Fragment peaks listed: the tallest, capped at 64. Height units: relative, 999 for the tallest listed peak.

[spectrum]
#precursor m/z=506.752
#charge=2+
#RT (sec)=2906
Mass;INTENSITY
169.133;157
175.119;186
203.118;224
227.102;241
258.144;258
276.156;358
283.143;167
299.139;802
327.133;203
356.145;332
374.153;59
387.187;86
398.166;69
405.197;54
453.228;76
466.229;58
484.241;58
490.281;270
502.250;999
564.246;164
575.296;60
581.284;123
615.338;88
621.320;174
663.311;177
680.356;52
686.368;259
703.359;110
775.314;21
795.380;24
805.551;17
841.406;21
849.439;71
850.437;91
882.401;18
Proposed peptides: {"YYALPEEK": "very strong"}
Cleavages seen: 6 of 7
Neutral mass: 1011.489 Da
Peptide ends: one end was not made by the enzyme
Order not shown by the fragments: E7-K8
Fragment ions: internal-PE = 227.102, y(2)-H2O = 258.144, y(2) = 276.156, a(2) = 299.139, b(2) = 327.133, internal-PEE = 356.145, y(3)-H2O = 387.187, b(3) = 398.166, y(3) = 405.197, y(4)-H2O = 484.241, y(4) = 502.250, y(5) = 615.338, y(6) = 686.368, y(7) = 849.439

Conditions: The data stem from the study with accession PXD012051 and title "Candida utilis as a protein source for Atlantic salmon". Derived from Salmo salar. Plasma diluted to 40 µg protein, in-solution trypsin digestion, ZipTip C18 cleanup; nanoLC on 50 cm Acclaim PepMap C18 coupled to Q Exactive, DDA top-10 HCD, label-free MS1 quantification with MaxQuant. Sample conditions: material: blood plasma. The peptides come from proteins digested with trypsin. Source instrument: Q Exactive.